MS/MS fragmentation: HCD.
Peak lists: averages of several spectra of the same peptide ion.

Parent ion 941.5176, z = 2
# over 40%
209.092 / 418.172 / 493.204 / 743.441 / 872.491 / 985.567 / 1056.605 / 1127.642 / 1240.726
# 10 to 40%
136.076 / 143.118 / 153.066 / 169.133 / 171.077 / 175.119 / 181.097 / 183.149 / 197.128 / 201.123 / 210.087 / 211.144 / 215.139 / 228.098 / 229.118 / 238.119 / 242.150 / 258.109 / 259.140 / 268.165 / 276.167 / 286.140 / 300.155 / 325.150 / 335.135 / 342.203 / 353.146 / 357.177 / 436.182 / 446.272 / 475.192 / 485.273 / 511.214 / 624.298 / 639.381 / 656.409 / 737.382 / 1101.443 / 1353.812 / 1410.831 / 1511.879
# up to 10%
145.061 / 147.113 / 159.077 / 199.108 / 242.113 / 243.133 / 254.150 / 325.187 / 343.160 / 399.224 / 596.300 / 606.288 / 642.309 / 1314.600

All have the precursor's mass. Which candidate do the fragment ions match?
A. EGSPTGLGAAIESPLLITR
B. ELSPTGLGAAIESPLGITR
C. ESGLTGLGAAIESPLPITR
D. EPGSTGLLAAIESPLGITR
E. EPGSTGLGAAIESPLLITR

D fits best. b and y ion matches: 7 for A, 10 for B, 2 for C, 14 for D and 7 for E.

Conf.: firm
Marked peaks: 145.061 is internal GS, 159.077 is internal TG, 175.119 is y1, 183.149 is internal PL-28, 197.128 is internal IT-18, 199.108 is a2, 209.092 is b2-18, 211.144 is internal PL, 215.139 is internal IT, 242.113 is internal PGS, 243.133 is internal IE, 259.140 is y2-17, 268.165 is internal PLG, 276.167 is y2, 343.160 is internal PGST, 353.146 is b4-18, 446.272 is y4, 511.214 is b6-18, 624.298 is b7-18, 639.381 is y6-17, 642.309 is b7, 656.409 is y6, 737.382 is b8-18, 743.441 is y7, 872.491 is y8, 985.567 is y9, 1056.605 is y10, 1127.642 is y11, 1240.726 is y12, 1353.812 is y13, 1410.831 is y14, 1511.879 is y15